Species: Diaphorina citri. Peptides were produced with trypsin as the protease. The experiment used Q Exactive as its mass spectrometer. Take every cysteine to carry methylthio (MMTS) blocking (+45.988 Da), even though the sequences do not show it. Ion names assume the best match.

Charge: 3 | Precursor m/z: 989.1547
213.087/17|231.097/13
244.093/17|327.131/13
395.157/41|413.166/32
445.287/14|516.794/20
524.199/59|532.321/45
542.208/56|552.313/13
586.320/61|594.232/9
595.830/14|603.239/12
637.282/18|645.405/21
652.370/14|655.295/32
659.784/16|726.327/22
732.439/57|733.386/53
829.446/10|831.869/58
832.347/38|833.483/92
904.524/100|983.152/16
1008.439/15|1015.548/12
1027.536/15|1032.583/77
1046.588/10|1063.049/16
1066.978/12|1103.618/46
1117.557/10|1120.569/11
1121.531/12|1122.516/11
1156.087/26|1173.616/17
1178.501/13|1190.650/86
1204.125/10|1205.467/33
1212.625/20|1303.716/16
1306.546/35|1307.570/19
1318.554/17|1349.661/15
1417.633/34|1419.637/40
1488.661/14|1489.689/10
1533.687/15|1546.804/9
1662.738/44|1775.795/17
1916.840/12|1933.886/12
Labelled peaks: 213.09 = int ET-H2O, 231.10 = int ET, 244.09 = int NE, 395.16 = b4-H2O, 413.17 = b4, 445.29 = y4, 516.79 = y10^2, 524.20 = b5-H2O, 532.32 = y5, 542.21 = b5, 552.31 = y11^2, 595.83 = y12^2, 637.28 = b6-H2O, 645.41 = y6, 652.37 = y13^2, 655.30 = b6, 726.33 = b7, 732.44 = y7, 831.87 = b15^2, 833.48 = y8, 904.52 = y9, 983.15 = prec-H2O^3, 1015.55 = y10-NH3, 1027.54 = y19^2, 1032.58 = y10, 1063.05 = y20^2, 1066.98 = b20^2, 1103.62 = y11, 1120.57 = y21^2, 1156.09 = y22^2, 1173.62 = y12-NH3, 1178.50 = b11, 1190.65 = y12, 1204.13 = y23-NH3^2, 1212.63 = y23^2, 1306.55 = b12, 1419.64 = b13, 1533.69 = b14, 1546.80 = y15, 1662.74 = b15, 1775.80 = b16, 1916.84 = b18-NH3, 1933.89 = b18
Candidate sequences:
#1 [-17.0265]-QAETELADAHEQLNELSAQATSISAAKR [99%]
Modified residues: cyclisation to pyroglutamate on the N-terminus; Elemental formula: C123H201N37O48; Theoretical neutral mass: 2964.4425 Da; Mass error: -0.1 ppm; Cleavages seen: 20 of 27; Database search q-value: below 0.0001; Measured neutral mass: 2964.442 Da; Stretches of unproven order: Q1-T4, H10-E11, A25-R28